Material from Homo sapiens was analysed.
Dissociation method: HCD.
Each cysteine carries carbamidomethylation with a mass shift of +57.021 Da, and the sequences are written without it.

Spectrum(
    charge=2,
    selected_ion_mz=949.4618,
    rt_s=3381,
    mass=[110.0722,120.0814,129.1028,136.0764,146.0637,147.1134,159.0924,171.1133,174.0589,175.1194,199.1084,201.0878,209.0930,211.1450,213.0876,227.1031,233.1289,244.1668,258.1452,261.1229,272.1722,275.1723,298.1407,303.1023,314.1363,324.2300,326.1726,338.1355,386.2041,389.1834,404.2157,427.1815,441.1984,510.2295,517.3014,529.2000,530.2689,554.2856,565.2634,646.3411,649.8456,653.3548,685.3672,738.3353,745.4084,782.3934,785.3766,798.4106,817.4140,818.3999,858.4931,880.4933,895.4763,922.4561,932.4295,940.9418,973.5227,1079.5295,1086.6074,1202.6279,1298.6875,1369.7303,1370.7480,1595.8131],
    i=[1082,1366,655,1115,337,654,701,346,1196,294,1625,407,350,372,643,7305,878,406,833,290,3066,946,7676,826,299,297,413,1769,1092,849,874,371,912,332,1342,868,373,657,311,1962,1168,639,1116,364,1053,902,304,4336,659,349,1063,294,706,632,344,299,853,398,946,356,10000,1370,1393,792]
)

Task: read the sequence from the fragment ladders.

For the precursor at m/z 949.4618 in charge state 2+, the neutral mass is 1896.909 Da.

y ions read from the C-terminal end; the starting point is water plus a proton (19.018):
y1 147.1134: +128.0956 = K
y2 275.1723: +128.0589 = Q
y3 404.2157: +129.0434 = E
y4 517.3014: +113.0857 = L/I
y5 646.3411: +129.0397 = E
y6 745.4084: +99.0673 = V
y7 858.4931: +113.0847 = L/I
y8 973.5227: +115.0296 = D
y9 1086.6074: +113.0847 = L/I
y11 1298.6875: +212.0801 = possibly D + P (order not shown)
y12 1369.7303: +71.0428 = A
y14 1595.8131: +226.0828 = possibly E + P (order not shown)
Last y -> MH+ (whole peptide): 302.10 = a gap, left open

The b-ion series, read from the N-terminus, with a start of 1.007 (one proton):
b1 174.0589: +173.0516 = M with the terminal +42.01
b2 303.1023: +129.0434 = E
b4 529.2000: +226.0977 = possibly E + P (order not shown)

What the steps support is (+42.01)-ME[gap 226.0977]A[gap 212.0801]LDLVELEQK; they leave the rest open. L = Leu or Ile.

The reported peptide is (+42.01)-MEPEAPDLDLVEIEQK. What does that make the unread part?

226.0977: PE, 226.095 by calculation
212.0801: PD, 212.080 by calculation
Its calculated mass is 1896.903 Da, and the precursor gives 1896.909.

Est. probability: 0.99
Assigned peaks:
147.1134 → y1
275.1723 → y2
404.2157 → y3
517.3014 → y4
646.3411 → y5
745.4084 → y6
858.4931 → y7
973.5227 → y8
1086.6074 → y9
1298.6875 → y11
649.8456 → y11++
1369.7303 → y12
685.3672 → y12++
1595.8131 → y14
798.4106 → y14++
174.0589 → b1
303.1023 → b2
529.2000 → b4
129.1028 → y1-H2O
258.1452 → y2-NH3
386.2041 → y3-H2O
146.0637 → a1
940.9418 → precursor-NH3++
199.1084 → int EP-CO
201.0878 → int EA
209.0930 → int EP-H2O
213.0876 → int PD
227.1031 → int EP
298.1407 → int PEA
326.1726 → int PDL
427.1815 → int EPEA
441.1984 → int PDLD
554.2856 → int PDLDL
653.3548 → int PDLDLV